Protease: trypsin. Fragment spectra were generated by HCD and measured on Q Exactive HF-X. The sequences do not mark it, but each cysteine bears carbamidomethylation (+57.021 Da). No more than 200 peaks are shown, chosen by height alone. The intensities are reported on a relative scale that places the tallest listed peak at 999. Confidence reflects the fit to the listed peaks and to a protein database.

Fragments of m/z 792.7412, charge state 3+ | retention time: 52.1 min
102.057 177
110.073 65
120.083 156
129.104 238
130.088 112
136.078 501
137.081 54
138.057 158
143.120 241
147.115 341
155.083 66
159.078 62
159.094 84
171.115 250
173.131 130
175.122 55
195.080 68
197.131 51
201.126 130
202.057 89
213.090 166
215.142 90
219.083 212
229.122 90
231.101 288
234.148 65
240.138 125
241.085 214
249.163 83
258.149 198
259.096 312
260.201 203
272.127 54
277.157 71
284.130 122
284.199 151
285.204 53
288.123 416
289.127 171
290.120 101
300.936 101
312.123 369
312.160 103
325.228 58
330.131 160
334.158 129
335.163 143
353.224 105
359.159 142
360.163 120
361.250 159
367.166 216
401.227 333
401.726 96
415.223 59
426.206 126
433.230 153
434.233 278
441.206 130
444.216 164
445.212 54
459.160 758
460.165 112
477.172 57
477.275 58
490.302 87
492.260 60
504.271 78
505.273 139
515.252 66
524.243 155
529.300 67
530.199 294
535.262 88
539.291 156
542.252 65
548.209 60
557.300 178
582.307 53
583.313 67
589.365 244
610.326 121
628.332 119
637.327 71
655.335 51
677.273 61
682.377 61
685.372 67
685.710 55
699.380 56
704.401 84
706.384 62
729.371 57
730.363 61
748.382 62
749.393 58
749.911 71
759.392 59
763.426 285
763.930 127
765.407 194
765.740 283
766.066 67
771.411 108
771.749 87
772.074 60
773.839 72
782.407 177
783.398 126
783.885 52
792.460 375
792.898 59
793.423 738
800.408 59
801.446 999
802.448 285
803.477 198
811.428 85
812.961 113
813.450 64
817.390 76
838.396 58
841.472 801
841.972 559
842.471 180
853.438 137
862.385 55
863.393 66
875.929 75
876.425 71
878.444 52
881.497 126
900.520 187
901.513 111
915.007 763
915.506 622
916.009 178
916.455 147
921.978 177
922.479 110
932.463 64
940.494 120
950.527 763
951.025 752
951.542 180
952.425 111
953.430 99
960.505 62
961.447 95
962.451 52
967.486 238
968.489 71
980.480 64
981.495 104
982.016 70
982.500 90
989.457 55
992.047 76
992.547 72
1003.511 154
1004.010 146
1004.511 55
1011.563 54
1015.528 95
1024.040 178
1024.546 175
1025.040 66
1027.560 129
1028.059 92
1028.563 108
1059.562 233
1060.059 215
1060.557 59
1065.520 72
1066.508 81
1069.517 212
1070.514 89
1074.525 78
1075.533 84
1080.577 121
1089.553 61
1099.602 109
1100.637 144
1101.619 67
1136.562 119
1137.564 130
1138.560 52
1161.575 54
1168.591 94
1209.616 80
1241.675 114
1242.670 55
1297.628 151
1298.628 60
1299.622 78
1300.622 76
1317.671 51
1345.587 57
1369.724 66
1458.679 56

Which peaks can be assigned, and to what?
102.057 -> a1 | 120.083 -> F immonium | 129.104 -> y1-H2O | 130.088 -> y1-NH3 | 147.115 -> y1 | 155.083 -> internal PG | 173.131 -> internal SI-CO | 197.131 -> internal VP | 201.126 -> internal SI | 213.090 -> internal PD | 215.142 -> internal TI | 219.083 -> internal AM(ox) | 229.122 -> internal VE | 231.101 -> a2 | 241.085 -> b2-H2O | 259.096 -> b2 | 260.201 -> y2 | 290.120 -> internal AM(ox)A | 312.123 -> b3-H2O | 312.160 -> internal VPD | 330.131 -> b3 | 361.250 -> y3 | 401.227 -> y7++ | 401.726 -> y7++ 13C | 415.223 -> internal DSIV | 441.206 -> internal PDVE | 459.160 -> b4-H2O | 460.165 -> b4-H2O 13C | 477.172 -> b4 | 530.199 -> b5-H2O | 542.252 -> internal PDVET | 548.209 -> b5 | 589.365 -> y5 | 628.332 -> y12-NH3++ | 655.335 -> internal PDVETI | 677.273 -> b6-H2O | 685.372 -> y13++ | 763.426 -> y14++ | 763.930 -> y14++ 13C | 771.411 -> precursor-CH4SO+++ | 771.749 -> precursor-CH4SO+++ 13C | 801.446 -> y7 | 802.448 -> y7 13C | 812.961 -> y15++ | 841.472 -> y16++ | 841.972 -> y16++ 13C | 842.471 -> y16++ 13C2 | 900.520 -> y8 | 915.007 -> y17++ | 915.506 -> y17++ 13C | 916.009 -> y17++ 13C2 | 950.527 -> y18++ | 951.025 -> y18++ 13C | 989.457 -> b9-H2O | 992.047 -> y19-CH4SO++ | 992.547 -> y19-CH4SO++ 13C | 1015.528 -> y19-NH3++ | 1024.040 -> y19++ | 1024.546 -> y19++ 13C | 1025.040 -> y19++ 13C2 | 1027.560 -> y20-CH4SO++ | 1028.059 -> y20-CH4SO++ 13C | 1028.563 -> y20-CH4SO++ 13C2 | 1059.562 -> y20++ | 1060.059 -> y20++ 13C | 1060.557 -> y20++ 13C2 | 1100.637 -> y10 | 1299.622 -> b13-CH4SO | 1300.622 -> b13-CH4SO 13C | 1458.679 -> b14-H2O

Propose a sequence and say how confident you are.
1. EEAM(ox)AFGVRPGDSIVPDVETIK (0.99)

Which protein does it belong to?
Glutamyl aminopeptidase (pepA, A0AAW9KAD4, Carnobacterium maltaromaticum), residues 148 to 169.

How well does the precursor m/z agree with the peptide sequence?
Since the calculated m/z is 792.7299, the error works out to +14.3 ppm.

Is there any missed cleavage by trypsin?
No.

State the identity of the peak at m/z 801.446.
The m/z 801.446 peak is y7, meaning the last 7 residues (PDVETIK), charge 1+.